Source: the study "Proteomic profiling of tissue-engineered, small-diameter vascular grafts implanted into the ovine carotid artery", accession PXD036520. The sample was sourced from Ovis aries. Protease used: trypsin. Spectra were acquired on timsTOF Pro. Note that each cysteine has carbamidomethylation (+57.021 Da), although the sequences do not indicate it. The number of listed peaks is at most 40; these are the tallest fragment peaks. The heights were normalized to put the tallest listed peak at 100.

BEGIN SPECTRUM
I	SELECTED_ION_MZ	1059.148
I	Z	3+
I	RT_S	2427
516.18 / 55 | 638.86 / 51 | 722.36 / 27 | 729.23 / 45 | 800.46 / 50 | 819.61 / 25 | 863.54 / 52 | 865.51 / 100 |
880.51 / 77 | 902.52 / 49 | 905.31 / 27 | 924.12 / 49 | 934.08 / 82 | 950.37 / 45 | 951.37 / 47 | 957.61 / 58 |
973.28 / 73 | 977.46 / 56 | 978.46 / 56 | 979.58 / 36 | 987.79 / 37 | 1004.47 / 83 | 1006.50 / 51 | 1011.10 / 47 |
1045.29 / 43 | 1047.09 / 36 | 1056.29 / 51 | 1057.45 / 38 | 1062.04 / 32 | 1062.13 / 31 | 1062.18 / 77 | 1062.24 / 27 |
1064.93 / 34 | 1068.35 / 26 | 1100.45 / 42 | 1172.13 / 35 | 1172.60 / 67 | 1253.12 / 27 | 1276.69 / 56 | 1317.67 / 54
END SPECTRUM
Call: MDCHECPEGYRVTYTPMAPGSYLISIK (confidence 60%)
Measured neutral mass: 3174.422 Da
Ions assigned:
880.51,y8
1276.69,y12
638.86,y12^2
950.37,b15^2